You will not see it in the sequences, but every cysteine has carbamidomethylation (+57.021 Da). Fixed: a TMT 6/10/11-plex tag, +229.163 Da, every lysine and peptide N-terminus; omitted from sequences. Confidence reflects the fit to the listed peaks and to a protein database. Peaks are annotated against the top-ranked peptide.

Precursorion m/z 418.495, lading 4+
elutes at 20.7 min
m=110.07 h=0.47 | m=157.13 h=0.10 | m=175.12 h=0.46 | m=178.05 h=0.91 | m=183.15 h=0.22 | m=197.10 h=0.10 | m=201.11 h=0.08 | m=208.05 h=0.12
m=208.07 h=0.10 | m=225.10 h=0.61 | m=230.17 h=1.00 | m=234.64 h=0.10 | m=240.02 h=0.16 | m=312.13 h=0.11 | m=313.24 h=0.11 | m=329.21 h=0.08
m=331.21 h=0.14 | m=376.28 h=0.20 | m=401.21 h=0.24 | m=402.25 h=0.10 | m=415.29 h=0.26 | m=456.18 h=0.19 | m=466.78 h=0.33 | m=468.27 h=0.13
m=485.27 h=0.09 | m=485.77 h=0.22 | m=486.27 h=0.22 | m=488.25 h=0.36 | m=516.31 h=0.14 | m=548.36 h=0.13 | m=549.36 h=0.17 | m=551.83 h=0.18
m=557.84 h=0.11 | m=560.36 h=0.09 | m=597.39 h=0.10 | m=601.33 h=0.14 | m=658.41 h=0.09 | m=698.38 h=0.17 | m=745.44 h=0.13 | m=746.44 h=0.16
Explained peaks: 110.07 -> imm. H; 175.12 -> y1; 230.17 -> tag ion; 234.64 -> y4++; 331.21 -> y3; 402.25 -> b3++; 466.78 -> b4++; 468.27 -> y4; 516.31 -> b5++; 551.83 -> b6++
Best hit: SEKEVATHGVR
Confidence: 99%
PTMs: only the fixed ones
Molecular formula: C66[13C]8H125N19[15N]2O22
Cleavages seen: 7 of 10
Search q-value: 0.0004
Protein match: Solute carrier organic anion transporter family member 1A4 (Slco1a4, Q9EP96)
Organism: Mus musculus

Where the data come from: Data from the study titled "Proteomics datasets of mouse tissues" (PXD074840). Sample organism: Mus musculus. Sample conditions: strain: C57BL/6N; sex: male and female mixed in TMT set. Protease for the digest: trypsin. Mass spectrometer: Orbitrap Exploris 240. Fragmentation method: HCD.